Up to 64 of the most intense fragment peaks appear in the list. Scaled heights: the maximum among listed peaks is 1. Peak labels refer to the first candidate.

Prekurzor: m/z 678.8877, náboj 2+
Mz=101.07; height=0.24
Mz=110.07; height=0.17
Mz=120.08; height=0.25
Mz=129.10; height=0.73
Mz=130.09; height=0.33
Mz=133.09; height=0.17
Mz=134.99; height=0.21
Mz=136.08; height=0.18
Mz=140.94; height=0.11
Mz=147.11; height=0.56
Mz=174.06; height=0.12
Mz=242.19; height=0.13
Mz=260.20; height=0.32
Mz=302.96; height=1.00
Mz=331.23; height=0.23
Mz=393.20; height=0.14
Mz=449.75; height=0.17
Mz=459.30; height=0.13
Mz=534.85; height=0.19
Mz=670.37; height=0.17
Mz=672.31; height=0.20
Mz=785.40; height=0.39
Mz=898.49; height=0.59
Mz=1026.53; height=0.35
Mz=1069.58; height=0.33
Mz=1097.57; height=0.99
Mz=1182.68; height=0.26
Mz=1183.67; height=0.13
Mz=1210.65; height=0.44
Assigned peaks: {"y1": 147.11, "y2": 260.20, "y3": 331.23, "y4": 459.30, "y9^2+": 534.85, "b1": 174.06, "b5": 672.31, "b6": 785.40, "b6^2+": 393.20, "b7": 898.49, "b7^2+": 449.75, "b8": 1026.53, "b9": 1097.57, "b10": 1210.65, "y1-H2O": 129.10, "y1-NH3": 130.09, "y2-H2O": 242.19, "a9": 1069.58, "precursor-NH3^2+": 670.37, "Q immonium": 101.07}
Possible peptides:
  (ac)-MDLNRIIQALK: 0.99
PTMs: acetylation on the N-terminus | Chemical formula: C59H105N17O17S | Matched intensity: 73% | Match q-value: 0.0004 | Protein: Importin-8 (IPO8, O15397) | Residues: 1-11 | Protein's organism: Homo sapiens | Neutral mass: 1355.761 Da | Residues whose order the peaks leave open: L3-R5

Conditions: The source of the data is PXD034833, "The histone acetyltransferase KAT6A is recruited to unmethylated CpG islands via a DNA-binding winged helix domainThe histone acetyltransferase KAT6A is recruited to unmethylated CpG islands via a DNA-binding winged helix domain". The biological material was derived from Homo sapiens. The sample: strain: HEK293; material: cells; extract: FLAG immunoprecipitation. Digestion enzyme: trypsin. MS/MS on Q Exactive HF, fragmentation by HCD.